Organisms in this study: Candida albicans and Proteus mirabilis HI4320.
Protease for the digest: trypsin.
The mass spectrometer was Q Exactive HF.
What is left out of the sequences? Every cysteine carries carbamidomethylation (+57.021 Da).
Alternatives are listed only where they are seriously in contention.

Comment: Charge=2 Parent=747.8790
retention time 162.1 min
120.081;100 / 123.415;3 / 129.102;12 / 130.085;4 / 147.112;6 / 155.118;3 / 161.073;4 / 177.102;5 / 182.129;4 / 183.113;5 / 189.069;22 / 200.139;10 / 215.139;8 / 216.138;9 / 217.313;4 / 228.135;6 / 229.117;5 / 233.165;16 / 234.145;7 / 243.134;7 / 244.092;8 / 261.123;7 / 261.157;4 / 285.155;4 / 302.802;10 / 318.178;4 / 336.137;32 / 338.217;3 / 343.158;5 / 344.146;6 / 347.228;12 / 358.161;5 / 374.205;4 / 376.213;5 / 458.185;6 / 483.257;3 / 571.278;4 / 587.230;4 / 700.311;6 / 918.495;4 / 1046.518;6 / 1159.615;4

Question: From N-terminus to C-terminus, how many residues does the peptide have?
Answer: Residues: 13.

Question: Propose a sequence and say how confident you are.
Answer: MGFIEDVENILSK
Conf.: very strong, 99%
Other candidates: none in contention

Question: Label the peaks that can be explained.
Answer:
mz,ion
120.081,imm. F
129.102,y1-H2O
130.085,y1-NH3
147.112,y1
161.073,a2
189.069,b2
200.139,NI-CO internal
215.139,IE-CO internal
228.135,NI internal
229.117,VE internal
234.145,y2
243.134,IE internal
244.092,EN internal
318.178,GFI internal
336.137,b3
343.158,VEN internal
344.146,EDV internal
347.228,y3
358.161,IED internal
458.185,DVEN internal
1159.615,y10

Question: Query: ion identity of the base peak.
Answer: m/z 120.081 corresponds to imm. F, i.e. the immonium ion of phenylalanine.

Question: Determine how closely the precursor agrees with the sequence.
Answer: From the calculated m/z, 747.8791, an error of -0.1 ppm follows.

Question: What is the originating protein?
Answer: ATP-dependent RNA helicase DeaD (deaD, B4F2C5, Proteus mirabilis), residues 170 to 182.